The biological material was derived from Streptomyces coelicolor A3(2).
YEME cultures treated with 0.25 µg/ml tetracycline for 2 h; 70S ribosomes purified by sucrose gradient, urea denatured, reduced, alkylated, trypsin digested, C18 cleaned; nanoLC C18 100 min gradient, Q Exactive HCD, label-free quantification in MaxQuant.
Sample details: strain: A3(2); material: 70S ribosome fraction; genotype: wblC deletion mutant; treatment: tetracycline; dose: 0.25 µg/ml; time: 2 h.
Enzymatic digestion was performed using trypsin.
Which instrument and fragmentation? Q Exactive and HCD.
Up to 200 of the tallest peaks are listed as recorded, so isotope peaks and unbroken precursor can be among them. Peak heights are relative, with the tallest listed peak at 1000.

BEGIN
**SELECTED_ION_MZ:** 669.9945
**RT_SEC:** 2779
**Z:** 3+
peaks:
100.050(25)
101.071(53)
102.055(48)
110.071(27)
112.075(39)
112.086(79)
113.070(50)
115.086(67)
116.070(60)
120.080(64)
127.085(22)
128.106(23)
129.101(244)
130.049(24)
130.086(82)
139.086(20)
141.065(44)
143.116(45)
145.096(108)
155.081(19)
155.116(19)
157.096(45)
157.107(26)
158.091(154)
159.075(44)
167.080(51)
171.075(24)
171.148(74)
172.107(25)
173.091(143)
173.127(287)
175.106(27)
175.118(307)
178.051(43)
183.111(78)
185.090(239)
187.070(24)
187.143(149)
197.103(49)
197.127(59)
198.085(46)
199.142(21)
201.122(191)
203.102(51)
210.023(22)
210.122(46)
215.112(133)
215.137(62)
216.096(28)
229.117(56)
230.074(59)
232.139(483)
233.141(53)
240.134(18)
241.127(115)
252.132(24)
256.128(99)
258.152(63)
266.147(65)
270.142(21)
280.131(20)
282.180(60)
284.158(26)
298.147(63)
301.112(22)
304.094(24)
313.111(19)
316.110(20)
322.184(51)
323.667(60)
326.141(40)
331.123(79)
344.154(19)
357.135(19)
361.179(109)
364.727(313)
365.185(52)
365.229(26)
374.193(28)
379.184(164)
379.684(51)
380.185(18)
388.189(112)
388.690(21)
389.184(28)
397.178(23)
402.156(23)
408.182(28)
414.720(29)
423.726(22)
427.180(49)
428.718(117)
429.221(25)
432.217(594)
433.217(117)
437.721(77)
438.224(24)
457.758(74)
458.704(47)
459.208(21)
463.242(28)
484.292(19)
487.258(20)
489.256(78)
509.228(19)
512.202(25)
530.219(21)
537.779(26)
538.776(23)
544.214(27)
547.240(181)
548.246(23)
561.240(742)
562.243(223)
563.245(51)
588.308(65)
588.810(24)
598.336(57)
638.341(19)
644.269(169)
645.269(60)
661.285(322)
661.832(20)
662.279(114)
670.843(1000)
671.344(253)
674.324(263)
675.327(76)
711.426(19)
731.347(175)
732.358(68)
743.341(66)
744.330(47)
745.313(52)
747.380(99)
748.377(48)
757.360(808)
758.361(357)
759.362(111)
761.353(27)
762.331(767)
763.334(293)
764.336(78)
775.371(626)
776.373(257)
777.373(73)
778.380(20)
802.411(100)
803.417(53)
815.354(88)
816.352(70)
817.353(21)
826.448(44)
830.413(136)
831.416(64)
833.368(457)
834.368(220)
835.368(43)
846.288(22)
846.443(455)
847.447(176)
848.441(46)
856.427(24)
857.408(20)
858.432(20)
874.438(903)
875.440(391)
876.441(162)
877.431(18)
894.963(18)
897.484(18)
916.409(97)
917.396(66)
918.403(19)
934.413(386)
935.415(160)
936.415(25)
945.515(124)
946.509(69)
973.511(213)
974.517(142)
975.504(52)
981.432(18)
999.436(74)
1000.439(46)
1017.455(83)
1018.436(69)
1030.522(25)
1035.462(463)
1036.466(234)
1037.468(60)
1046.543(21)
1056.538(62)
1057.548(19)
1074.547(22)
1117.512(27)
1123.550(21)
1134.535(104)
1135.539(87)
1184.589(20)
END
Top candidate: TRGMDITVVTTATNDAEGR (prob. 99%)
Monoisotopic mass: 2006.9691 Da
Share of listed intensity explained: 74%
Cleavages seen: 16 of 18
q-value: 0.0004
Measured neutral mass: 2006.962 Da
Residues whose order the peaks leave open: T1-R2, M4-D5
What each peak is: 874.44 b8, 757.36 b7-18, 762.33 y7, 561.24 b5, 775.37 b7, 432.22 y4, 232.14 y2, 1035.46 y10, 833.37 y8, 846.44 a8, 875.44 b8 iso1, 934.41 y9, 758.36 b7-18 iso1, 661.29 y6, 175.12 y1, 763.33 y7 iso1, 173.13 internal-TV-28, 674.32 b6, 776.37 b7 iso1, 185.09 internal-TT-18, 1036.47 y10 iso1, 562.24 b5 iso1, 834.37 y8 iso1, 973.51 b9, 201.12 internal-TV, 547.24 y5, 847.45 a8 iso1, 379.18 b7-18^2, 876.44 b8 iso2, 935.42 y9 iso1, 158.09 b3^2, 187.14 internal-IT-28, 173.09 internal-TA, 974.52 b9 iso1, 215.11 y2-17, 945.52 a9, 428.72 b8-18^2, 433.22 y4 iso1, 241.13 b2-17, 388.19 b7^2, 759.36 b7-18 iso2, 361.18 y3, 145.10 internal-TA-28, 1134.54 y11, 747.38 a7, 916.41 y9-18, 815.35 y8-18, 1135.54 y11 iso1, 1017.46 y10-18, 112.09 immonium R-17, 331.12 internal-TND, 764.34 y7 iso2, 183.11 internal-TV-18, 437.72 b8^2, 675.33 b6 iso1, 171.15 internal-VV-28, 777.37 b7 iso2, 816.35 y8-18 iso1, 1018.44 y10-17, 917.40 y9-17, 588.31 b11^2, 298.15 b3-17, 258.15 b2, 215.14 internal-IT, 1056.54 b10-18, 1037.47 y10 iso2, 197.13 internal-IT-18, 230.07 internal-ND, 229.12 internal-DI, 233.14 y2 iso1, 203.10 internal-TT, 563.25 b5 iso2, 379.68 b7-18^2 iso1, 102.06 immonium E, 748.38 a7 iso1, 458.70 y9-18^2, 198.09 internal-TN-18, 159.08 internal-DA-28, 835.37 y8 iso2, 408.18 y8-18^2, 216.10 internal-TN, 175.11 internal-TT-28, 1117.51 y11-17, 544.21 b5-17, 157.11 y1-18, 537.78 b10^2, 429.22 b8-18^2 iso1, 936.42 y9 iso2, 856.43 b8-18, 304.09 internal-GMD, 588.81 b11^2 iso1, 438.22 b8^2 iso1, 187.07 internal-DA, 548.25 y5 iso1, 402.16 internal-ATND, 1074.55 b10, 301.11 internal-NDA, 459.21 y9-18^2 iso1, 388.69 b7^2 iso1, 530.22 y5-17, 199.14 internal-VV, 817.35 y8-18 iso2, 316.11 internal-DAE, 778.38 b7 iso3, 857.41 b8-17, 487.26 b9^2, 918.40 y9-17 iso1, 509.23 y10-18^2, 313.11 internal-TND-18, 155.08 internal-TA-18, 1057.55 b10-18 iso1, 344.15 y3-17, 380.19 b7-18^2 iso2